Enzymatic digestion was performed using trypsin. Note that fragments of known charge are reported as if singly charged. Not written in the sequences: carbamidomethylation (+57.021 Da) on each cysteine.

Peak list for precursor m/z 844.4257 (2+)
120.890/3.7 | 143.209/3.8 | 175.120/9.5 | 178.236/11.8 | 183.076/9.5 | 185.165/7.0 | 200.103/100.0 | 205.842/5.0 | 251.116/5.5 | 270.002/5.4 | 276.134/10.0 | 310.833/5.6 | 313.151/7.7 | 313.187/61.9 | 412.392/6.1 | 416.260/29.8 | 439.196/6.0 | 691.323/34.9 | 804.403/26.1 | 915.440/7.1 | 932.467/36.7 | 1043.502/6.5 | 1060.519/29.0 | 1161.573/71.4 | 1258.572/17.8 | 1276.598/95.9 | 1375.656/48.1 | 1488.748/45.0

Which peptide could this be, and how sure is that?
- AQLVDTQQLCDIQR | almost certain, 99%

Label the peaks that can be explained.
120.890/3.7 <n/a> | 143.209/3.8 <n/a> | 175.120/9.5 <y1> | 178.236/11.8 <n/a> | 183.076/9.5 <b2-NH3> | 185.165/7.0 <n/a> | 200.103/100.0 <b2> | 205.842/5.0 <n/a> | 251.116/5.5 <n/a> | 270.002/5.4 <n/a> | 276.134/10.0 <n/a> | 310.833/5.6 <n/a> | 313.151/7.7 <n/a> | 313.187/61.9 <b3> | 412.392/6.1 <n/a> | 416.260/29.8 <y3> | 439.196/6.0 <n/a> | 691.323/34.9 <y5> | 804.403/26.1 <y6> | 915.440/7.1 <y7-NH3> | 932.467/36.7 <y7> | 1043.502/6.5 <y8-NH3> | 1060.519/29.0 <y8> | 1161.573/71.4 <y9> | 1258.572/17.8 <y10-H2O> | 1276.598/95.9 <y10> | 1375.656/48.1 <y11> | 1488.748/45.0 <y12>

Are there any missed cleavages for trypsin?
No.